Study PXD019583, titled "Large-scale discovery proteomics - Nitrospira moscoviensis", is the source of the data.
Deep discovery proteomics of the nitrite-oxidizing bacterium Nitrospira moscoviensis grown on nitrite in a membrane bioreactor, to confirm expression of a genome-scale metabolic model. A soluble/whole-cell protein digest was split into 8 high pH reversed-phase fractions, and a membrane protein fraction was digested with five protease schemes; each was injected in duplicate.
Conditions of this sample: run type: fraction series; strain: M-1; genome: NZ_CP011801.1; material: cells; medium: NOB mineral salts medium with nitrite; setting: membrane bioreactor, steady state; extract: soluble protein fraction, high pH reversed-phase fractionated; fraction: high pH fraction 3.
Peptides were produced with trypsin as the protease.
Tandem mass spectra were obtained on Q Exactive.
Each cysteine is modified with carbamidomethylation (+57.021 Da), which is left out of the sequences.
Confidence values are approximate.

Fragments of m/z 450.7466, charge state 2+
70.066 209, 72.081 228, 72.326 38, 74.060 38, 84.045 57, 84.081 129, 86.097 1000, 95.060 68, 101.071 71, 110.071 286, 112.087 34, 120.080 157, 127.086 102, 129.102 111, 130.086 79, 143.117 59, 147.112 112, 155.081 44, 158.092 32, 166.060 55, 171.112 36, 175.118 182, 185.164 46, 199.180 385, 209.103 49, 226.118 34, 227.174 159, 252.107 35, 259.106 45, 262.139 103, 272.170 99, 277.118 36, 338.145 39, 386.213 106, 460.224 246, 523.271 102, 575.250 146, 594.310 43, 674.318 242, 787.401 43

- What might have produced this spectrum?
  ILVDGNNR
Confidence: 0.99

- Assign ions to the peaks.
  86.097 -> Imm-L/I; 199.180 -> a2; 460.224 -> y4; 674.318 -> y6; 72.081 -> Imm-V; 175.118 -> y1; 227.174 -> b2; 575.250 -> y5; 787.401 -> y7; 112.087 -> Imm-R-NH3; 158.092 -> y1-NH3

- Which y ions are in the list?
  y1, y4, y5, y6 and y7.

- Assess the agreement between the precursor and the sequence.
  m/z (calc) = 450.7485; error = -4.3 ppm.